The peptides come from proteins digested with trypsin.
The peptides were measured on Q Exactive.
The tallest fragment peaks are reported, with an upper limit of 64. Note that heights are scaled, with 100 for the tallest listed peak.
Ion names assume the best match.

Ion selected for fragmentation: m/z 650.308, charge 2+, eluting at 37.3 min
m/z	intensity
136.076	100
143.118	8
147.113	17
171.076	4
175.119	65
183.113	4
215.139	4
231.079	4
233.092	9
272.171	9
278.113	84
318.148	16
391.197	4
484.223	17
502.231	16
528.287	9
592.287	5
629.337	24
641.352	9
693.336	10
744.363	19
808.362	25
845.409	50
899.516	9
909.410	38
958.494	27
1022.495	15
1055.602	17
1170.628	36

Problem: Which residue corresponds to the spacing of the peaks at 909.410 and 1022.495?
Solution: Between the peaks lies a gap of 113.085, matching leucine or isoleucine (L/I), for which the residue mass is 113.084.

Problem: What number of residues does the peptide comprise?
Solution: Residues: 12.

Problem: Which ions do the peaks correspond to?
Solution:
175.119,y1
592.287,y6
693.336,y7
808.362,y8
909.410,y9
1022.495,y10
278.113,b2
391.197,b3
528.287,y6-64
629.337,y7-64
744.363,y8-64
845.409,y9-64
958.494,y10-64
215.139,int LT
136.076,immonium Y

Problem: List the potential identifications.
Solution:
1) YNLTDTAAAM(+15.99)GR, probability 99%

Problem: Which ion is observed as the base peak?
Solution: The ion immonium Y accounts for m/z 136.076: the immonium ion of tyrosine.

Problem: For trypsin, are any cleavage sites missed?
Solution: Zero.

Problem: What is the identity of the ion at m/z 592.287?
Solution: Peak m/z 592.287 -> y6: the last 6 residues (AAAMGR), charge 1+.

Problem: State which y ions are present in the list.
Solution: y1, y6, y7, y8, y9 and y10.